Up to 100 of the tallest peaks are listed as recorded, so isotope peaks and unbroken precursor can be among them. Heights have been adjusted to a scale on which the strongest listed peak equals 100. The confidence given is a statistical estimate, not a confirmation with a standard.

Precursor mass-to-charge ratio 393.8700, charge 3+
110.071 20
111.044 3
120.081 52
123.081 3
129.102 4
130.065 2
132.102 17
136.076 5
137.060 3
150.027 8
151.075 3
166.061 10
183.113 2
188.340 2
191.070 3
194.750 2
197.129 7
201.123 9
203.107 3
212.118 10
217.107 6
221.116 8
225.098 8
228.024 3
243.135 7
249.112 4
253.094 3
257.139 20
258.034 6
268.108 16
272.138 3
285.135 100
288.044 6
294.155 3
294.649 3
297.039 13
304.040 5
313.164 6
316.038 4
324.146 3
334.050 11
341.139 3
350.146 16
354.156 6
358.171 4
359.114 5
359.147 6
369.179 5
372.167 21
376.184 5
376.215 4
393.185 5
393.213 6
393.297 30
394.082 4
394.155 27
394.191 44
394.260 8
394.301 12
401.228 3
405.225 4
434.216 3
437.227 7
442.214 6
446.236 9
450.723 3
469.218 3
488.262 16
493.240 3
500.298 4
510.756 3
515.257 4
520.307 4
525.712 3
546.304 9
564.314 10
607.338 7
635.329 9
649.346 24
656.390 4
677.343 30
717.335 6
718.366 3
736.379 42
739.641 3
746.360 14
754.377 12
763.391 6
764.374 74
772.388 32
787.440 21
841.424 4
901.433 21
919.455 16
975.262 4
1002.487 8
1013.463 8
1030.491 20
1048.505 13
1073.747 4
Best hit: FHSPFRFEI (prob. 0.99)
Modified residues: none | Molecular formula: C58H78N14O13 | Mass error: +0.8 ppm | Taxon: Homo sapiens | Observed mass: 1178.588 Da
Explained peaks: 132.102 y_1 | 564.314 y_4 | 285.135 b_2 | 372.167 b_3 | 469.218 b_4 | 772.388 b_6 | 919.455 b_7 | 1048.505 b_8 | 243.135 y_2-H2O | 546.304 y_4-H2O | 354.156 b_3-H2O | 754.377 b_6-H2O | 1030.491 b_8-H2O | 257.139 a_2 | 401.228 int(PFR) | 488.262 int(SPFR) | 677.343 int(PFRFE) | 110.071 Imm-H | 120.081 Imm-F

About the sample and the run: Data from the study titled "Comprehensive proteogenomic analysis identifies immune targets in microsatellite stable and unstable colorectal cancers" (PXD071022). This one is from Homo sapiens. Recorded for this sample: material: primary tumor tissue (colon); clinical group: colorectal adenocarcinoma; extract: HLA class I peptides (W6/32 immunoprecipitation). Enzyme: none (no digestion step). These spectra were measured on Orbitrap Ascend.